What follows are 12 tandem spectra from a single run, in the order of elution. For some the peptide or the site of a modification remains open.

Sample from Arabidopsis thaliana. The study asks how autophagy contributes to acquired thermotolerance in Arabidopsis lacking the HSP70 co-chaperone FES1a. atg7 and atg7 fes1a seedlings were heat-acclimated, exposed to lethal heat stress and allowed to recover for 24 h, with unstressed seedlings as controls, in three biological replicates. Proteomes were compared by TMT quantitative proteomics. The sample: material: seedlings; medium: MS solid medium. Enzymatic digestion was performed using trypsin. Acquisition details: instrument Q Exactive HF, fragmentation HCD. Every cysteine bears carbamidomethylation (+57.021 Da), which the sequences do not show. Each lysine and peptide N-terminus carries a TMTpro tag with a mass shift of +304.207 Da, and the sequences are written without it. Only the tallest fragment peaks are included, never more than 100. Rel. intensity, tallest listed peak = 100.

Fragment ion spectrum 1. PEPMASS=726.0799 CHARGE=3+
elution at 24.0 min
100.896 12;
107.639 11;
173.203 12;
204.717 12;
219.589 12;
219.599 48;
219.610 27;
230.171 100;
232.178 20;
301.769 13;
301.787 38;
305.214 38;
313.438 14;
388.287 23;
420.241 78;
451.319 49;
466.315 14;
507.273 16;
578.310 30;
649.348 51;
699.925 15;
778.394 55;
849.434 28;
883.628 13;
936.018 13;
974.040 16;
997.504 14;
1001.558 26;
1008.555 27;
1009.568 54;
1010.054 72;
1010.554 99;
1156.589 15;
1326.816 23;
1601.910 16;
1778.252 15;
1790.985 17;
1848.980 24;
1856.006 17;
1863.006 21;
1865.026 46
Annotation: y1+ +K = 451.319, y2+ +K = 883.628, y8+ = 1326.816, b1+ +D = 420.241, b2+ +S = 507.273, b3+ +A = 578.310, b4+ +A = 649.348, b5+ +E = 778.394, b6+ +A = 849.434, tag ion = 305.214
Suggested sequence: DSAAEASGGAGNKK selected as M+1
Posterior probability: 98%
Lower-ranked matches: -
Modified residues: only the fixed ones; Explained intensity: 31%; Order not fixed by the main ion series: S7-N12

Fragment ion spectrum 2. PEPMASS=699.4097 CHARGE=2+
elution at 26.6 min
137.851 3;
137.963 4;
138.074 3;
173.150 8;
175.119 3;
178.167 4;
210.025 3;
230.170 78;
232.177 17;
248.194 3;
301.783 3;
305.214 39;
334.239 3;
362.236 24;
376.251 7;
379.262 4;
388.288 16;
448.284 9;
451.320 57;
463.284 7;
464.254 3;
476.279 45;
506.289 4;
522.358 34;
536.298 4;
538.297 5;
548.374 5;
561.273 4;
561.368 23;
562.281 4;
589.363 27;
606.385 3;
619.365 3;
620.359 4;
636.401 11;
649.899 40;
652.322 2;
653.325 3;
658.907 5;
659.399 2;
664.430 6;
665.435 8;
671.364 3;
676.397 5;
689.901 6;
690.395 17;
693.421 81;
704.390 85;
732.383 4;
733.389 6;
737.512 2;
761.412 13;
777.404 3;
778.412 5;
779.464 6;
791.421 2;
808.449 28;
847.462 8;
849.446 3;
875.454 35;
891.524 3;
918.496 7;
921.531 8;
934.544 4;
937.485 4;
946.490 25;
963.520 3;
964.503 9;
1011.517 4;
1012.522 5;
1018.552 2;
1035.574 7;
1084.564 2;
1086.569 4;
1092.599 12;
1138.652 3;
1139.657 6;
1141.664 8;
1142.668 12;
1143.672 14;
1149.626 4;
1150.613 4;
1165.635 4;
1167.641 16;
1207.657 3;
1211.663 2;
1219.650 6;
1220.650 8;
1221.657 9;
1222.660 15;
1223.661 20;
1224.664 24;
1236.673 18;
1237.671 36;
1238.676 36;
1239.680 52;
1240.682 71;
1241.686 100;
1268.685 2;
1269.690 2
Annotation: y1+ +K = 451.320, y2+ +A = 522.358, y3+ +N = 636.401, y4+ +G = 693.421, y5+ +D = 808.449, y6+ +I = 921.531, y7+ +N = 1035.574, b1+ +G = 362.236, b2+ +N = 476.279, b3+ +I = 589.363, b4+ +D = 704.390, b5+ +G = 761.412, b6+ +N = 875.454, b7+ +A = 946.490, y4-NH3+ = 676.397, y5-NH3+ = 791.421, y7-NH3+ = 1018.552, a1+ = 334.239, a2+ = 448.284, a3+ = 561.368, a6+ = 847.462, a7+ = 918.496, precursor-H2O++ = 689.901, precursor-NH3++ = 690.395, tag ion = 305.214
Suggested sequence: GNIDGNAK selected as M+1
Posterior probability: 99%
Lower-ranked matches: -
Modified residues: only the fixed ones; Explained intensity: 42%; Order not fixed by the main ion series: none

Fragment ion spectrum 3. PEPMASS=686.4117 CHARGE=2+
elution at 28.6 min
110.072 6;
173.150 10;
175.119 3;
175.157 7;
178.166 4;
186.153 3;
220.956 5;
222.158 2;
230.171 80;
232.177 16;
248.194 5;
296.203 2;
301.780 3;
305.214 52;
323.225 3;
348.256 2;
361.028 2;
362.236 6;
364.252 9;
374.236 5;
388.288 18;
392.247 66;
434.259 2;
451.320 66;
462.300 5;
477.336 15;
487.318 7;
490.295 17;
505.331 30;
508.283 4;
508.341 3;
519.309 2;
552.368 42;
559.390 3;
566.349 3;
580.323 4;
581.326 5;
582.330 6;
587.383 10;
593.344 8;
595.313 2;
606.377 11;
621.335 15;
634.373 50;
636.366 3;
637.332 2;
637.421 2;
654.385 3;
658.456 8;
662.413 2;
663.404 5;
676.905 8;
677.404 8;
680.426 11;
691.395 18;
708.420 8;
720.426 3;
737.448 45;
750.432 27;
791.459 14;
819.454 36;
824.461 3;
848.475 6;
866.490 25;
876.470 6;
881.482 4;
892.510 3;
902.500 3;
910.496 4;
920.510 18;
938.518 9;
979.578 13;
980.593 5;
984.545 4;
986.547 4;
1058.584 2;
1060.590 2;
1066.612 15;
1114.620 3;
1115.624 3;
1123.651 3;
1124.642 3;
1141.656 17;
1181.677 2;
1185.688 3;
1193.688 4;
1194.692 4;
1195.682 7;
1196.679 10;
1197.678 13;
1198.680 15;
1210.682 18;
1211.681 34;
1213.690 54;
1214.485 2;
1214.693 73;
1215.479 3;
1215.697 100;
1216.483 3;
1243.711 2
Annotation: y1+ +K = 451.320, y2+ +T = 552.368, y3+ +Q = 680.426, y4+ +G = 737.448, y5+ +E = 866.490, y6+ +I = 979.578, y6++ = 490.295, b1+ +S = 392.247, b2+ +I = 505.331, b3+ +E = 634.373, b4+ +G = 691.395, b5+ +Q = 819.454, y3-H2O+ = 662.413, y3-NH3+ = 663.404, y4-NH3+ = 720.426, y5-H2O+ = 848.475, b2-H2O+ = 487.318, a1+ = 364.252, a2+ = 477.336, a3+ = 606.377, a5+ = 791.459, precursor-H2O++ = 676.905, precursor-NH3++ = 677.404, tag ion = 305.214
Suggested sequence: SIEGQTK selected as M+1
Posterior probability: 99%
Lower-ranked matches: -
Modified residues: only the fixed ones; Explained intensity: 42%; Order not fixed by the main ion series: none

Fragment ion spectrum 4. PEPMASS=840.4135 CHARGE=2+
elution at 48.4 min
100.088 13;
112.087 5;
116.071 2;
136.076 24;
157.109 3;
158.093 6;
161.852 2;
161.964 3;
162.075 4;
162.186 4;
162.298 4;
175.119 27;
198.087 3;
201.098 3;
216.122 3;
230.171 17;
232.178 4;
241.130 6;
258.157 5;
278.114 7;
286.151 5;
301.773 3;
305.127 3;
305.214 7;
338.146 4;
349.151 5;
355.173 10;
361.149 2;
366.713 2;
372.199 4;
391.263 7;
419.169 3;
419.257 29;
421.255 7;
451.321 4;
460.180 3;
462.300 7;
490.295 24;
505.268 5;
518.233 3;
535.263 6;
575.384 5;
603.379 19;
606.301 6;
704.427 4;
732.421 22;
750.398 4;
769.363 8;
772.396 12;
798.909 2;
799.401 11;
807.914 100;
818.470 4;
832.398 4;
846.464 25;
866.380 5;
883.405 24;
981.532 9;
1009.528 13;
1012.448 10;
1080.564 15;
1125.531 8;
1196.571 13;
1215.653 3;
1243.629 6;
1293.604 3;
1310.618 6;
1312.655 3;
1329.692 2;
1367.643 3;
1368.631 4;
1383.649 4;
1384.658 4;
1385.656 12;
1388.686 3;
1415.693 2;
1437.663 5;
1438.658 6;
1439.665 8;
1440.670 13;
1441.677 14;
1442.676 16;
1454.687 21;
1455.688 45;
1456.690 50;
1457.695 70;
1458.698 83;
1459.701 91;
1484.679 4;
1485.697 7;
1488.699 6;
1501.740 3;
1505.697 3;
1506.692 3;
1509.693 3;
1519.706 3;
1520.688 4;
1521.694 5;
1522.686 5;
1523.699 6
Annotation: y1+ +R = 175.119, b1+ +N = 419.257, b2+ +A = 490.295, b3+ +L = 603.379, b4+ +E = 732.421, b5+ +N = 846.464, b6+ +Y = 1009.528, b7+ +A = 1080.564, b8+ +Y = 1243.629, y1-H2O+ = 157.109, y1-NH3+ = 158.093, y2-CH4SO+ = 258.157, y2-NH3+ = 305.127, y3-CH4SO+ = 372.199, y3-NH3+ = 419.169, y4-CH4SO+ = 535.263, y5-CH4SO+ = 606.301, y6-CH4SO+ = 769.363, y7-CH4SO+ = 883.405, y8-CH4SO+ = 1012.448, y9-CH4SO+ = 1125.531, y10-CH4SO+ = 1196.571, a1+ = 391.263, a2+ = 462.300, a3+ = 575.384, a4+ = 704.427, a5+ = 818.470, a6+ = 981.532, precursor-CH4SO++ = 807.914, NYA internal = 349.151, immonium R-NH3 = 112.087, immonium Y = 136.076, tag ion = 305.214
Suggested sequence: NALENYAYNM(ox)R selected as M+1
Posterior probability: 99%
Lower-ranked matches: -
Modified residues: oxidation on M10; Explained intensity: 40%; Order not fixed by the main ion series: N9-M10

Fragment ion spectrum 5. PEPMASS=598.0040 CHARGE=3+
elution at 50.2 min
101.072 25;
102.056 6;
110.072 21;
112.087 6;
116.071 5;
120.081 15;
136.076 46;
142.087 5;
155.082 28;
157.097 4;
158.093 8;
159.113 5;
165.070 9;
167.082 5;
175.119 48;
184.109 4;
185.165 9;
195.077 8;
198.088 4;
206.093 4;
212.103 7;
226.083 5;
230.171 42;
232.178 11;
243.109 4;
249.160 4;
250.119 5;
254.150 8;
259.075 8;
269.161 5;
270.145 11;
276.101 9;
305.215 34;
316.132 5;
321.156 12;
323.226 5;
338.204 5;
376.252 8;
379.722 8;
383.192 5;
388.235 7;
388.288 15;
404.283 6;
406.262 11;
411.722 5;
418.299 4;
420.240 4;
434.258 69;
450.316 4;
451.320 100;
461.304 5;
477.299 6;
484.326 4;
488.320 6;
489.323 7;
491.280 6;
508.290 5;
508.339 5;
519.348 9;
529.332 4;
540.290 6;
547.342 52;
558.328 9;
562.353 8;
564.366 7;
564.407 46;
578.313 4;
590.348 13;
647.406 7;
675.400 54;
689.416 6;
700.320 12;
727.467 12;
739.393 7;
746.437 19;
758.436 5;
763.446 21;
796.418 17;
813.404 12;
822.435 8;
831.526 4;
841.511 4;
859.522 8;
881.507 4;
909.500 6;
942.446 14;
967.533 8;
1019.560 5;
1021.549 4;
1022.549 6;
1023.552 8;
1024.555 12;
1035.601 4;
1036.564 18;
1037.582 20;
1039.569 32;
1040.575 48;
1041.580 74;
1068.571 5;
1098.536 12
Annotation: y1+ +K = 451.320, y2+ +L = 564.407, y3+ +Y = 727.467, y4+ +N = 841.511, b1+ +E = 434.258, b2+ +I = 547.342, b3+ +Q = 675.400, b4+ +M(ox) = 822.435, b2-H2O+ = 529.332, b4-CH4SO+ = 758.436, a1+ = 406.262, a2+ = 519.348, a3+ = 647.406, immonium Q = 101.072, immonium E = 102.056, immonium Y = 136.076, tag ion = 305.215
Suggested sequence: EIQM(ox)QNYLK selected as M+1
Posterior probability: 98%
Lower-ranked matches: -
Modified residues: oxidation on M4; Explained intensity: 36%; Order not fixed by the main ion series: none

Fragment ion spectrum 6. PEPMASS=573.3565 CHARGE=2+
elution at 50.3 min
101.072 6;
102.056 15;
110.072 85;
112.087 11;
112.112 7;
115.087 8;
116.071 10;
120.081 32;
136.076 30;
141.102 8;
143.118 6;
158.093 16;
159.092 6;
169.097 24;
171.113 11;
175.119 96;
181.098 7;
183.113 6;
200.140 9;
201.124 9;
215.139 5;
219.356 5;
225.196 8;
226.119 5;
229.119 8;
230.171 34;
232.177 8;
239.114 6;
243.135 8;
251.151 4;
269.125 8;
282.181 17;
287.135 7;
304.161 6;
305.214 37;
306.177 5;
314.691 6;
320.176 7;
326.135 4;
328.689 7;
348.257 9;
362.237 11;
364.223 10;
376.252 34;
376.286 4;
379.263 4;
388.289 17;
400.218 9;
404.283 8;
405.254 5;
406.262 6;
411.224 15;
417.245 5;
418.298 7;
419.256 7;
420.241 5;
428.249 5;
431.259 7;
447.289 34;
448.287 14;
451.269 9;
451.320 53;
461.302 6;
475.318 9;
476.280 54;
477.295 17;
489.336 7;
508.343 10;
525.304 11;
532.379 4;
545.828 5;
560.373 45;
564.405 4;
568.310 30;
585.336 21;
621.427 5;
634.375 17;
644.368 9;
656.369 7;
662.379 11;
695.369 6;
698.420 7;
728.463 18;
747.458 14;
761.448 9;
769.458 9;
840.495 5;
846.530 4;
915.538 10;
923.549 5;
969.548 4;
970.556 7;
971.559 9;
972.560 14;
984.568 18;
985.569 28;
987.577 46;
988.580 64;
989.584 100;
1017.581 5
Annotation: y1+ +R = 175.119, y2+ +E = 304.161, y3+ +L = 417.245, y5+ +PA = 585.336, y6+ +L = 698.420, y7+ +A = 769.458, b1+ +A = 376.252, b2+ +A = 447.289, b3+ +L = 560.373, b5+ +PA = 728.463, y1-NH3+ = 158.093, y2-NH3+ = 287.135, y3-NH3+ = 400.218, y5-NH3+ = 568.310, a1+ = 348.257, a3+ = 532.379, ALP internal = 282.181, PALE internal = 411.224, immonium E = 102.056, immonium R-NH3 = 112.087, tag ion = 305.214
Suggested sequence: AALPALER selected as M+1
Posterior probability: 99%
Lower-ranked matches: -
Modified residues: only the fixed ones; Explained intensity: 29%; Order not fixed by the main ion series: P4-A5

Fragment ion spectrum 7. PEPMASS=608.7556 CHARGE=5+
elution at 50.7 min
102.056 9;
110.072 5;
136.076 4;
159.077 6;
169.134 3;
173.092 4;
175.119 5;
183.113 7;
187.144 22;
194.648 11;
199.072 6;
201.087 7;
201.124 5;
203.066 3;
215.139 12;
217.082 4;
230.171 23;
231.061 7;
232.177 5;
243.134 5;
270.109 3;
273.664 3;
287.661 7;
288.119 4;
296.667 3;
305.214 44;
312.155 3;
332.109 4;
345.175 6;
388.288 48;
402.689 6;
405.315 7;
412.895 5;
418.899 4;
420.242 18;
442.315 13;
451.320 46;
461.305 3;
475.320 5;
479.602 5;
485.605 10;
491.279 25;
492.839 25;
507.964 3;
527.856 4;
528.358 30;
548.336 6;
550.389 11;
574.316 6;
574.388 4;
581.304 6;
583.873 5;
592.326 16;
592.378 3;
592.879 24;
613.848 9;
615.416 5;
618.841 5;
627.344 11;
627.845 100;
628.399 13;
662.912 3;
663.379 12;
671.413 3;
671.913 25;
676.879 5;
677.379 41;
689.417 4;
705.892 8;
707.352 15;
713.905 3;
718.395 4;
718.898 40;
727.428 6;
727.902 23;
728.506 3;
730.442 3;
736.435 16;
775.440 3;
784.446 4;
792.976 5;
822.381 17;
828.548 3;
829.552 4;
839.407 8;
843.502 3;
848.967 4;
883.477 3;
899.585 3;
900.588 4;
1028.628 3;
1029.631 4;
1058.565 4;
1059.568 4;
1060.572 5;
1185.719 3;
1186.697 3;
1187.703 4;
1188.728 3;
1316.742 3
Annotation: y1+ +K = 451.320, y2++ +K = 442.315, y3++ +T = 492.839, y4++ +A = 528.358, y5++ +E = 592.879, y6++ +A = 628.399, y7++ +S = 671.913, y8++ +E = 736.435, y9++ +I = 792.976, y10++ +T = 843.502, b1+ +D = 420.242, b2+ +A = 491.279, b3+ +T = 592.326, b4+ +D = 707.352, b5+ +D = 822.381, b6++ +K = 627.845, b7++ +V = 677.379, b8++ +T = 727.902, b9++ +I = 784.446, b10++ +E = 848.967, y5-H2O++ = 583.873, y7-H2O++ = 662.912, y8-H2O++ = 727.428, b3-H2O+ = 574.316, b6-H2O++ = 618.841, b8-H2O++ = 718.898, b9-H2O++ = 775.440, b11-H2O++ = 883.477, SA internal = 159.077, AT internal = 173.092, VT-H2O internal = 183.113, TI-CO internal = 187.144, TD-H2O internal = 199.072, AE internal = 201.087, VT internal = 201.124, DD-CO internal = 203.066, TI internal = 215.139, TD internal = 217.082, DD internal = 231.061, IE internal = 243.134, ATD-H2O internal = 270.109, ATD internal = 288.119, TDD internal = 332.109, DK internal = 548.336, immonium E = 102.056, tag ion = 305.214
Suggested sequence: DATDDKVTIESAEATKK selected as M+1
Posterior probability: 99%
Lower-ranked matches: -
Modified residues: only the fixed ones; Explained intensity: 68%; Order not fixed by the main ion series: none

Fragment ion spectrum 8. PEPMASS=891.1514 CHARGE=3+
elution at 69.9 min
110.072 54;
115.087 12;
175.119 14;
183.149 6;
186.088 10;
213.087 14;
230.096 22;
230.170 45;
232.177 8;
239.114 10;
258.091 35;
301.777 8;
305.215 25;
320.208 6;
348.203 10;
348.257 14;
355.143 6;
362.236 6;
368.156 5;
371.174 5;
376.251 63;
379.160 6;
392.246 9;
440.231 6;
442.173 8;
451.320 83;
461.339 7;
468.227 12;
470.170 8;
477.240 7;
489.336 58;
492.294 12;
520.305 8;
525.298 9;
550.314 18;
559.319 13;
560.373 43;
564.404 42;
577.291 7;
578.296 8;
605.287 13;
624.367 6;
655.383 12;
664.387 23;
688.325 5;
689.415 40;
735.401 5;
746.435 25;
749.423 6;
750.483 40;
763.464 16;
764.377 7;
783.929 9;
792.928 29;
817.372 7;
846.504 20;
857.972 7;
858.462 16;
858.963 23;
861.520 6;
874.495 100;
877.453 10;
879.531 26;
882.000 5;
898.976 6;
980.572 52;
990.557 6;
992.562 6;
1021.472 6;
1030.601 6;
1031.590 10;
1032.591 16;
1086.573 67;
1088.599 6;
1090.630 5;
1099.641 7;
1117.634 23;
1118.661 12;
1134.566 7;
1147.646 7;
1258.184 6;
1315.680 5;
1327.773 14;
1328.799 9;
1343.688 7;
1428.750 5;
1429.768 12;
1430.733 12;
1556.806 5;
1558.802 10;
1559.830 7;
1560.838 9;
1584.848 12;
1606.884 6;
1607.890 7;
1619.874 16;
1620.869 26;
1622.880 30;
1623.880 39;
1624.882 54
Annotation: y1+ +K = 451.320, y2+ +L = 564.404, y3+ +W = 750.483, y4+ +E = 879.531, y5+ +T = 980.572, y6+ +H = 1117.634, y6++ = 559.319, y8+ +PL = 1327.773, y8++ = 664.387, y10+ +PC = 1584.848, y10++ = 792.928, y12++ +PD = 898.976, b1+ +A = 376.251, b2+ +I = 489.336, b3+ +A = 560.373, b4+ +E = 689.415, b5+ +G = 746.435, b6+ +Q = 874.495, b8+ +PD = 1086.573, y4-H2O+ = 861.520, y6-H2O++ = 550.314, y8-H2O++ = 655.383, y9-H2O++ = 735.401, y10-H2O++ = 783.929, a1+ = 348.257, a2+ = 461.339, a6+ = 846.504, GQ internal = 186.088, PD internal = 213.087, PC-CO internal = 230.096, HT internal = 239.114, PC internal = 258.091, PLH internal = 348.203, PCP internal = 355.143, HTE internal = 368.156, CPL internal = 371.174, PCPL internal = 468.227, PDPC internal = 470.170, PLHTE internal = 578.296, PCPLH internal = 605.287, PLHTEW internal = 764.377, immonium H = 110.072, tag ion = 305.215
Suggested sequence: AIAEGQPDPCPLHTEWLK selected as M+1
Posterior probability: 99%
Lower-ranked matches: -
Modified residues: only the fixed ones; Explained intensity: 63%; Order not fixed by the main ion series: P7-D8, P9-C10, P11-L12

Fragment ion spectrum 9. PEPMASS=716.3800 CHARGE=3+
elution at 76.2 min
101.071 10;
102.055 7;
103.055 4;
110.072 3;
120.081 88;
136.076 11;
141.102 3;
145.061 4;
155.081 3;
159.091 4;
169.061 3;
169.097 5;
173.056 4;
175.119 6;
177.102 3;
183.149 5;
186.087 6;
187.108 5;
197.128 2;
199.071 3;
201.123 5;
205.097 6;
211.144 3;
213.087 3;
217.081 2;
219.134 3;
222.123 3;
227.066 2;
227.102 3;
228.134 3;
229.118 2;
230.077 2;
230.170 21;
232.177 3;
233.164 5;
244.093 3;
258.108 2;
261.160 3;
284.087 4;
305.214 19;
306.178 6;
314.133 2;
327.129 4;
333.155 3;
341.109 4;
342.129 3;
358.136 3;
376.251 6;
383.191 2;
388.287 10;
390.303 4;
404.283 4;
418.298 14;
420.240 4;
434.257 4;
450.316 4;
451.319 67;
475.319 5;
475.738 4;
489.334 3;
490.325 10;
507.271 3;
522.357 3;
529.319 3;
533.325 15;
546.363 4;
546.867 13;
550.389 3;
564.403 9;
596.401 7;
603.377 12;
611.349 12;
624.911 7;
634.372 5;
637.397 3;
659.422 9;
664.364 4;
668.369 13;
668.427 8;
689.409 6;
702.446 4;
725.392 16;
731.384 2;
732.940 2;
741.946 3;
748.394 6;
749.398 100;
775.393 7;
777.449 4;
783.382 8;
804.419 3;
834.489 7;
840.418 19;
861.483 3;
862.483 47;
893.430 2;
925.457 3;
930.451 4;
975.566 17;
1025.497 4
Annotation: y1+ +K = 451.319, y2+ +C = 611.349, y2++ = 306.178, y3+ +G = 668.369, y4+ +G = 725.392, y5+ +N(deam) = 840.418, y7+ +GQ = 1025.497, b1+ +L = 418.298, b2+ +D = 533.325, b3+ +T = 634.372, b4+ +D = 749.398, b5+ +I = 862.483, b6+ +L = 975.566, b4-H2O+ = 731.384, a1+ = 390.303, a5+ = 834.489, N(deam)G-CO internal = 145.061, N(deam)G internal = 173.056, FG-CO internal = 177.102, GQ internal = 186.087, DT-H2O internal = 199.071, DI-CO internal = 201.123, FG internal = 205.097, DT internal = 217.081, DI internal = 229.118, N(deam)GG internal = 230.077, LF-CO internal = 233.164, QN(deam) internal = 244.093, LF internal = 261.160, FGQ internal = 333.155, GQN(deam)G internal = 358.136, immonium Q = 101.071, immonium F = 120.081, tag ion = 305.214
Suggested sequence: LDTDILFGQN(deam)GGCK
Posterior probability: 90%
Lower-ranked matches: -
Modified residues: deamidation on N10; Precursor mass error: -2.0 ppm; Explained intensity: 62%; Order not fixed by the main ion series: G8-Q9

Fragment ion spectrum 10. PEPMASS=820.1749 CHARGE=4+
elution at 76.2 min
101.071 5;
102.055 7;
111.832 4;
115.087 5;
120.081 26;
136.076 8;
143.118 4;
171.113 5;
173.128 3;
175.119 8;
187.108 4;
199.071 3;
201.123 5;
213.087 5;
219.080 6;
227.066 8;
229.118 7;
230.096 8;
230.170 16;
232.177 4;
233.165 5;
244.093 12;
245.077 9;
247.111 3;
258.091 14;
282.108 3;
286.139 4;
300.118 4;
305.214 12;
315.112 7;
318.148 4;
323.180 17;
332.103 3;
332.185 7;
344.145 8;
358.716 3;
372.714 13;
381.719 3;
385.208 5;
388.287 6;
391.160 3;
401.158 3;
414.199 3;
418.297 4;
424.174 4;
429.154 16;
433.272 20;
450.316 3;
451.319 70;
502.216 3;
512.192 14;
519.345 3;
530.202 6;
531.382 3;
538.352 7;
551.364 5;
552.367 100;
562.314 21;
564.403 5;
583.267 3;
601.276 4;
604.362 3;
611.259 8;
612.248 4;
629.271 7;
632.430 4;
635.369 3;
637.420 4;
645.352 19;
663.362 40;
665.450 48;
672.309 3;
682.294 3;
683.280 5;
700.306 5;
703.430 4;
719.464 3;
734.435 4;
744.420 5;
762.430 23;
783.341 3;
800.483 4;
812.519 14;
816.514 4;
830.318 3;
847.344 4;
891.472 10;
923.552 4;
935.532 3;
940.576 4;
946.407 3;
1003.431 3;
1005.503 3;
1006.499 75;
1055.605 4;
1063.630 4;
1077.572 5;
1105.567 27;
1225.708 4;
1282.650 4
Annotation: y1+ +K = 451.319, y2+ +T = 552.367, y3+ +I = 665.450, y4+ +F = 812.519, y5+ +Q = 940.576, y6+ +D = 1055.605, y8+ +GL = 1225.708, b1+ +Q = 433.272, b2+ +E = 562.314, b3+ +T = 663.362, b4+ +V = 762.430, b5+ +E = 891.472, b6+ +D = 1006.499, b7+ +V = 1105.567, y5-NH3+ = 923.552, b3-H2O+ = 645.352, b4-H2O+ = 744.420, a3+ = 635.369, a4+ = 734.435, a7+ = 1077.572, VA-CO internal = 143.118, VA internal = 171.113, TV-CO internal = 173.128, TV internal = 201.123, AM(ox) internal = 219.080, ED-H2O internal = 227.066, VE internal = 229.118, PC-CO internal = 230.096, DQ internal = 244.093, ED internal = 245.077, M(ox)V internal = 247.111, PC internal = 258.091, GLD internal = 286.139, PCG internal = 315.112, VAM(ox) internal = 318.148, CGN internal = 332.103, VED internal = 344.145, VGLD internal = 385.208, DQF internal = 391.160, GLDQ internal = 414.199, PCGN internal = 429.154, PCGNT internal = 530.202, PCGNTV internal = 629.271, immonium Q = 101.071, immonium E = 102.055, immonium F = 120.081, tag ion = 305.214
Suggested sequence: QETVEDVPCGNTVAM(ox)VGLDQFITK selected as M+2
Posterior probability: 70%
Lower-ranked matches: QETVEDVPCGN(deam)TVAM(ox)VGLDQFITK selected as M+1, probability 30%
The extra dalton could be deamidation or an isotope peak.

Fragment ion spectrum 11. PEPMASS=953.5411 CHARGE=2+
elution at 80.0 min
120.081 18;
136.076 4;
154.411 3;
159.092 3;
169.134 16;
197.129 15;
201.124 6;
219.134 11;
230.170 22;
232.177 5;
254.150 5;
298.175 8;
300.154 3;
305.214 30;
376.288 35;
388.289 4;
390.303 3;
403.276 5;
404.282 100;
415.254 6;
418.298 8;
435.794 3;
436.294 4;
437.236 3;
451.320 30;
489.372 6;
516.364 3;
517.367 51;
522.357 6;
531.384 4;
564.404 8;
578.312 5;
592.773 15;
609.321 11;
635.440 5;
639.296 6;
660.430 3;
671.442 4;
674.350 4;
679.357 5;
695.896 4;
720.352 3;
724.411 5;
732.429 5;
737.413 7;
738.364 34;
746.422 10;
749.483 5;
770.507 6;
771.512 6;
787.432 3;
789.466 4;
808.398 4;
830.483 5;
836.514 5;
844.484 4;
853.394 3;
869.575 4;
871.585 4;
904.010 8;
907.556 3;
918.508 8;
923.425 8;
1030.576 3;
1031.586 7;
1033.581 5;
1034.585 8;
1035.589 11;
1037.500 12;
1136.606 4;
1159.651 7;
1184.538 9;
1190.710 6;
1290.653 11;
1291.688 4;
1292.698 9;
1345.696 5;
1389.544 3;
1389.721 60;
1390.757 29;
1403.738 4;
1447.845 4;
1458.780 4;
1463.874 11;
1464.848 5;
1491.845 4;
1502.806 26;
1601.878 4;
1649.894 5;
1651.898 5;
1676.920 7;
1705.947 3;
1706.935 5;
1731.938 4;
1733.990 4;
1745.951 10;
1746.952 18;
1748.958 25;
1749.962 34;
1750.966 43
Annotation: y2+ +TV = 219.134, y4+ +PV = 415.254, y7+ +E(na)AT = 738.364, y8+ +D = 853.394, y14+ = 1389.721, y15+ +L = 1502.806, b1+ +V = 404.282, b2+ +L = 517.367, b4+ +PG = 671.442, b5+ +V = 770.507, b6+ +V = 869.575, b12+ = 1491.845, y2-H2O+ = 201.124, y7-H2O+ = 720.352, a1+ = 376.288, a2+ = 489.372, PGV internal = 254.150, TPV internal = 298.175, ALD internal = 300.154, tag ion = 305.214
Suggested sequence: VLPGVVALDEATPVTV plus a sodium ion in place of a proton (+21.982 Da), site not determined
Posterior probability: 90%
Lower-ranked matches: -

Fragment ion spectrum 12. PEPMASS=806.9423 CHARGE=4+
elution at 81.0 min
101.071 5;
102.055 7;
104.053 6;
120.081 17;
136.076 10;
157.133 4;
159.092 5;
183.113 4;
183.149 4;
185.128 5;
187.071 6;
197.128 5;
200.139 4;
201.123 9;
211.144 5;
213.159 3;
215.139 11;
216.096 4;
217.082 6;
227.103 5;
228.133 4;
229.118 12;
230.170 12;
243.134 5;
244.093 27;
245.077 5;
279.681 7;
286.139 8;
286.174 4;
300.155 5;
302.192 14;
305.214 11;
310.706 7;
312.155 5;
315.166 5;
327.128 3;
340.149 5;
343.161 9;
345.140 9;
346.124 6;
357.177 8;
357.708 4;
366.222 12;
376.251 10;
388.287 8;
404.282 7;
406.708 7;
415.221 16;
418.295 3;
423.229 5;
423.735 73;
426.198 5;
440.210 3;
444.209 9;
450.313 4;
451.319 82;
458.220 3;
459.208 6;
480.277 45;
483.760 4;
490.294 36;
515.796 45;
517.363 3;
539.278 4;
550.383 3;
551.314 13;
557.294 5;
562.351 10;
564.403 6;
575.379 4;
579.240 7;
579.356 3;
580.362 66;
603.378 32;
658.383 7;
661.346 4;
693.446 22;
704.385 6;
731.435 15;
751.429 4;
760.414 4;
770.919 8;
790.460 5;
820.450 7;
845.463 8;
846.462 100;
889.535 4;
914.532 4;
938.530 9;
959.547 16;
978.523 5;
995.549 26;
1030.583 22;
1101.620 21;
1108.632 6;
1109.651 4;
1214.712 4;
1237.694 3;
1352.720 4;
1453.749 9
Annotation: y1+ +K = 451.319, y2+ +E = 580.362, y3+ +L = 693.446, y5+ +MN = 938.530, y6+ +G = 995.549, y7+ +L = 1108.632, y10+ +TDE = 1453.749, b1+ +A = 376.251, b2+ +N = 490.294, b3+ +L = 603.378, b4+ +Q = 731.435, b5+ +D = 846.462, b6+ +L = 959.547, b7+ +A = 1030.583, b8+ +A = 1101.620, b9+ +L = 1214.712, y2-H2O+ = 562.351, y4-NH3+ = 790.460, y6-NH3+ = 978.523, a3+ = 575.379, LA-CO internal = 157.133, LA internal = 185.128, GE internal = 187.071, LT-H2O internal = 197.128, NL-CO internal = 200.139, DL-CO internal = 201.123, VI internal = 213.159, LT internal = 215.139, TGG internal = 216.096, TD internal = 217.082, NL internal = 228.133, DL internal = 229.118, EL internal = 243.134, QD internal = 244.093, DE internal = 245.077, GEV internal = 286.139, ALT internal = 286.174, DLA internal = 300.155, GGEV internal = 343.161, TGGE internal = 345.140, TDE internal = 346.124, LQD internal = 357.177, ITDE internal = 459.208, immonium Q = 101.071, immonium E = 102.055, immonium M = 104.053, tag ion = 305.214
Suggested sequence: ANLQDLAALTGGEVITDELGMNLEK selected as M+1
Posterior probability: 99%
Lower-ranked matches: -
Modified residues: only the fixed ones; Explained intensity: 59%; Order not fixed by the main ion series: T10-I15, T16-E18, M21-N22